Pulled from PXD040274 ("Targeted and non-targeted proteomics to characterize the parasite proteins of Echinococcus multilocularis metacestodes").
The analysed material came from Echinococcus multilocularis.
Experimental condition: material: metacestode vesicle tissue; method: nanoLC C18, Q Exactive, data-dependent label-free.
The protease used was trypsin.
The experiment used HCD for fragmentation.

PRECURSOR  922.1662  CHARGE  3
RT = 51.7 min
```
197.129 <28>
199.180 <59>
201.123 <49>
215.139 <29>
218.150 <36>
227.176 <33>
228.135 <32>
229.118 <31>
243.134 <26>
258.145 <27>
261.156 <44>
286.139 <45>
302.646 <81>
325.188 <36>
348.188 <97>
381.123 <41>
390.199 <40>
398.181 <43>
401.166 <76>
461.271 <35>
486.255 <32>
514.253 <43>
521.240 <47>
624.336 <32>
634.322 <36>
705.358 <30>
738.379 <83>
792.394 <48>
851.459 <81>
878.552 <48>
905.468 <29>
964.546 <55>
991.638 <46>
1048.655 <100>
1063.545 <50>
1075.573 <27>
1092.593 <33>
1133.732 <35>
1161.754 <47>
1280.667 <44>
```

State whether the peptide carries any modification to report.
Yes, the peptide carries carbamidomethylation on C12.

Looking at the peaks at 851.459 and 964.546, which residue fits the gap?
The step is 113.087; leucine or isoleucine (L/I) has residue mass 113.084 and matches it.

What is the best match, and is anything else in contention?
* ILEGRLPVLGIC(cam)YGMQLINYLSGGK (99%)

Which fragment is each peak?
  261.156 y3
  348.188 y4
  461.271 y5
  624.336 y6
  738.379 y7
  851.459 y8
  964.546 y9
  1280.667 y12
  227.176 b2
  878.552 b8
  991.638 b9
  1048.655 b10
  1075.573 y10-NH3
  199.180 a2
  197.129 int. PV
  201.123 int. LS
  215.139 int. LE-CO
  228.135 int. IN
  243.134 int. LE
  258.145 int. LSG
  381.123 int. C(cam)YG

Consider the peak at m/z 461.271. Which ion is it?
What appears at m/z 461.271 is y5, namely the last 5 residues (LSGGK), charge 1+.

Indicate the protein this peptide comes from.
GMP synthase (glutamine-hydrolyzing) (EmuJ_001198000, A0A068XUU5), residues 70 to 94.

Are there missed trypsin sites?
Uncut after R5; total 1.

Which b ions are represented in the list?
b2, b8, b9 and b10.